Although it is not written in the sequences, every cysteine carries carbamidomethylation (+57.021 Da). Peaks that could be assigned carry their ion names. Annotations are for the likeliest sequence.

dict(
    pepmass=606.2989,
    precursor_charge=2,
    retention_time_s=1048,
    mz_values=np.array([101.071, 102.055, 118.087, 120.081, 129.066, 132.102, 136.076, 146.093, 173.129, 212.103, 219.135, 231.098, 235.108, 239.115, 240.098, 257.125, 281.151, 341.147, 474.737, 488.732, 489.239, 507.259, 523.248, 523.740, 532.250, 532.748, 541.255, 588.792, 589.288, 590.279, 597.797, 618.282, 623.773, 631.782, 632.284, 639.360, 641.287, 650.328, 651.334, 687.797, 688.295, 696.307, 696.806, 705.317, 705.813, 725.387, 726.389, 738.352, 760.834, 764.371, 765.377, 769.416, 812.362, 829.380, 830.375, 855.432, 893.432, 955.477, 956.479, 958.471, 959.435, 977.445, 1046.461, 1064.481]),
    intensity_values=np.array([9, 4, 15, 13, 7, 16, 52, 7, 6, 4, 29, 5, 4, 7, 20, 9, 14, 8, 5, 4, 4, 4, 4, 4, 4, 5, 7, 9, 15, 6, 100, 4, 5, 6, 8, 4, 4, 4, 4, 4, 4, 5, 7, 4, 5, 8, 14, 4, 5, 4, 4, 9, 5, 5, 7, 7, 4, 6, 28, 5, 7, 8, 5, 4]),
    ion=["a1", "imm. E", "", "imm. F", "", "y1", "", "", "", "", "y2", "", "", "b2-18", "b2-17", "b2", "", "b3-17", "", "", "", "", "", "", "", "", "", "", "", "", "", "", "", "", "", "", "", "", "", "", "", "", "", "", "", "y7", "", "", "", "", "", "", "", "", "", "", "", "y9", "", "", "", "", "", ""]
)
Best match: QQTESKGSFSI (prob. 70%)

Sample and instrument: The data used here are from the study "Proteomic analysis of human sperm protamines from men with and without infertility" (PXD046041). Taxon: Homo sapiens. Recorded for this sample: material: sperm; extract: acid-extracted protamines, gel bands of protamine 1 and 2. The protease used was trypsin. Spectra were acquired on Orbitrap Fusion Lumos.